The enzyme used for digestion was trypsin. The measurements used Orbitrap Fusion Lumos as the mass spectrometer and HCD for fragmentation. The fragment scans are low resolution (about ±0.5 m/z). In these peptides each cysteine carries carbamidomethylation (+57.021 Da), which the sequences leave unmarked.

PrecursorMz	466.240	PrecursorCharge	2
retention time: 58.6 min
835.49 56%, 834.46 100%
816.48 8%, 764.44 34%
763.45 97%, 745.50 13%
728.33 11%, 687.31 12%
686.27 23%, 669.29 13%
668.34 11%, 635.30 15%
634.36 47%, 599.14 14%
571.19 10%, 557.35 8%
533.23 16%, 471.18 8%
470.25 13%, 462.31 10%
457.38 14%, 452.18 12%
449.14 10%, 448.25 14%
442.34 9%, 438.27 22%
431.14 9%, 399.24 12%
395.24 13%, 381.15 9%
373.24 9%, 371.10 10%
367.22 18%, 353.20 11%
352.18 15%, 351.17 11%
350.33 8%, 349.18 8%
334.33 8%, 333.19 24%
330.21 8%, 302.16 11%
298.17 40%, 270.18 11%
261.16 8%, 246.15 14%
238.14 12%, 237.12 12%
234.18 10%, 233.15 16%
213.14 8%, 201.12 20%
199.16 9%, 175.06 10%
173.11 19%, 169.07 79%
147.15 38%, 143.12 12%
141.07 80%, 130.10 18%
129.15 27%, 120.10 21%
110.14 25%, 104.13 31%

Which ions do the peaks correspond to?
- y8, 834.46
- y7, 763.45
- a2, 141.07
- b2, 169.07
- y8 isotope, 835.49
- y6, 634.36
- b3, 298.17
- y1, 147.15
- y7 isotope, 764.44
- y3, 333.19
- b7, 686.27
- y5, 533.23
- y6 isotope, 635.30
- precursor-H2O++, 457.38
- y2, 246.15
- b5, 470.25
- b4, 399.24
- b5-H2O, 452.18
- b7 isotope, 687.31
- b7-H2O, 668.34
- a3, 270.18
- y4, 462.31
- b4-H2O, 381.15

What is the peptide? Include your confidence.
PAETAESVK
P(correct): 0.99

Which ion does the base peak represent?
m/z 834.46 is assigned as y8, that is, the last 8 residues (AETAESVK), charge 1+.